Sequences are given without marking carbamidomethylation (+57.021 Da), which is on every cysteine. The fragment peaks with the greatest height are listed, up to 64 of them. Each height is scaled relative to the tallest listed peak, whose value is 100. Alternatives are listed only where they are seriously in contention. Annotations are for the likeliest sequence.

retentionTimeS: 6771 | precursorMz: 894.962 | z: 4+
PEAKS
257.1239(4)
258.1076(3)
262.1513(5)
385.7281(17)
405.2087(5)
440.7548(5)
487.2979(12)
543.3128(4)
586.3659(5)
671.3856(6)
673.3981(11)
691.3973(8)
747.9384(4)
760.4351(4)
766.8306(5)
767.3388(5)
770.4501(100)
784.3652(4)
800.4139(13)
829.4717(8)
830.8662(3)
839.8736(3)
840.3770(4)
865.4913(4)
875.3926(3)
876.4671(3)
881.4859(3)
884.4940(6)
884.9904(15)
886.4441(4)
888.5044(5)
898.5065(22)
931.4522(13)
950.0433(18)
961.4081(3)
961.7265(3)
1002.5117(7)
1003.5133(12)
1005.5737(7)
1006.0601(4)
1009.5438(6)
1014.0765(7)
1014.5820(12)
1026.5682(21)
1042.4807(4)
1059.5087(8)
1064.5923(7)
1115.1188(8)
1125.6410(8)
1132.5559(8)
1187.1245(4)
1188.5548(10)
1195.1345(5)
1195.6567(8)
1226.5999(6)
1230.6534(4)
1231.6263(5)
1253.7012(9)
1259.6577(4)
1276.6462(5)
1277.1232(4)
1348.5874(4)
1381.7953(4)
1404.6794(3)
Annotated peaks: 487.30: y4 | 586.37: y5 | 673.40: y6 | 770.45: y7 | 385.73: y7 2+ | 898.51: y8 | 1026.57: y9 | 1125.64: y10 | 1253.70: y11 | 1381.80: y12 | 691.40: y12 2+ | 747.94: y13 2+ | 829.47: y14 2+ | 950.04: y16 2+ | 1014.08: y17 2+ | 1064.59: y18 2+ | 1115.12: y19 2+ | 1195.13: y20 2+ | 1259.66: y21 2+ | 543.31: b5 | 800.41: b7 | 931.45: b8 | 1059.51: b9 | 1188.55: b10 | 1348.59: b11 | 839.87: b14 2+ | 1226.60: b20 2+ | 881.49: y8-NH3 | 440.75: y8-H2O 2+ | 1009.54: y9-NH3 | 884.49: y15-H2O 2+ | 884.99: y15-NH3 2+ | 1042.48: b9-NH3 | 830.87: b14-H2O 2+ | 257.12: int. QQ | 258.11: int. EQ | 840.38: b14 2+ iso1 | 1014.58: y17 2+ iso1
Proposed peptides:
  LATKEQEMQECTTQIQYLKQVQQPSVAQLR: almost certain, 99%
Mods: only the fixed ones | Cleavages seen: 20 of 29 | Observed mass: 3575.819 Da

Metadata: Organisms in this study: Homo sapiens and Mus musculus. Protease: trypsin. Instrument for these spectra: Q Exactive.